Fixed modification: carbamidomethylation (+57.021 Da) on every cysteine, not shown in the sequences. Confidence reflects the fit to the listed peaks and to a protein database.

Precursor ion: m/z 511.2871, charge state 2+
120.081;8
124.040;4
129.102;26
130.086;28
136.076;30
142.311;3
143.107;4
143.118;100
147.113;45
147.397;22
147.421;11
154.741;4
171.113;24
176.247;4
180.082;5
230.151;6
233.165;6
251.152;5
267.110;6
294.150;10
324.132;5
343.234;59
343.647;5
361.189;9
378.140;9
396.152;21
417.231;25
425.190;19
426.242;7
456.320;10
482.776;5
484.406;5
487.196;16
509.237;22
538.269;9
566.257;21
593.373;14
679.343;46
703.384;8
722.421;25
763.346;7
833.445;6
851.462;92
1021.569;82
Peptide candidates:
* GIEEHLPVK	99%
Chemical formula: C46H76N12O14
Theoretical neutral mass: 1020.5604 Da
Explained intensity: 77%
Bond coverage: 7 of 8
Source protein: Uncharacterized protein LOC113495683 (LOC113495683, A0A7E5VPU8)
Position in protein: 359-367
Organism: Trichoplusia ni
Residues the ladder does not order: P7-V8
Peak identities:
120.081;8 n/a
124.040;4 n/a
129.102;26 y1-H2O
130.086;28 y1-NH3
136.076;30 n/a
142.311;3 n/a
143.107;4 n/a
143.118;100 a2
147.113;45 y1
147.397;22 n/a
147.421;11 n/a
154.741;4 n/a
171.113;24 b2
176.247;4 n/a
180.082;5 n/a
230.151;6 n/a
233.165;6 n/a
251.152;5 HL internal
267.110;6 EH internal
294.150;10 n/a
324.132;5 n/a
343.234;59 y3
343.647;5 n/a
361.189;9 n/a
378.140;9 EEH-H2O internal
396.152;21 EEH internal
417.231;25 y7-H2O++
425.190;19 n/a
426.242;7 n/a
456.320;10 y4
482.776;5 y8++
484.406;5 n/a
487.196;16 n/a
509.237;22 IEEH internal
538.269;9 n/a
566.257;21 b5
593.373;14 y5
679.343;46 b6
703.384;8 n/a
722.421;25 y6
763.346;7 n/a
833.445;6 y7-H2O
851.462;92 y7
1021.569;82 prec

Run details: Organisms in this study: Spodoptera frugiperda and Trichoplusia ni. Conditions of this sample: strain: High Five; material: cells; extract: tryptic peptides, high pH reversed-phase prefractionated; method: MaxQuant Andromeda peak list, HCD FTMS. Proteins were digested with trypsin. Charge deconvolution was applied to those fragments whose charge was readable.